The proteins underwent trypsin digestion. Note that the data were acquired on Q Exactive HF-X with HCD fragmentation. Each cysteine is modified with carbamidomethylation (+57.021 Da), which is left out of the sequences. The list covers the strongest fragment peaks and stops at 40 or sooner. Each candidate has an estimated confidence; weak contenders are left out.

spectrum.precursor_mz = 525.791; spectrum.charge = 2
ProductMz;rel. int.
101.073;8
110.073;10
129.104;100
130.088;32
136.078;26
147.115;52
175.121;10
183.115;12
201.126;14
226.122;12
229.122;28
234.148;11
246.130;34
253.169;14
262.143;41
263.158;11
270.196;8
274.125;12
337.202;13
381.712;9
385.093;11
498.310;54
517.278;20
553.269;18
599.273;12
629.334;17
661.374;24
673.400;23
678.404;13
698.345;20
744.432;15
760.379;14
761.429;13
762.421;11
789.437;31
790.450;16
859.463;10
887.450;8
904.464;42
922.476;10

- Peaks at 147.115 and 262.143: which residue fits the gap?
  The peaks are 115.028 apart, matching aspartate (D) with residue mass 115.027.

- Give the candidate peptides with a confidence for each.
  #1 LRLDYQDK (almost certain, 99%)

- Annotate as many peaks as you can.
  101.073	imm Q
129.104	y1-18
130.088	y1-17
136.078	imm Y
147.115	y1
201.126	int. LD-28
229.122	int. LD
253.169	b2-17
262.143	y2
270.196	b2
498.310	b4
517.278	parent-17(2+)
553.269	y4
661.374	b5
789.437	b6
904.464	b7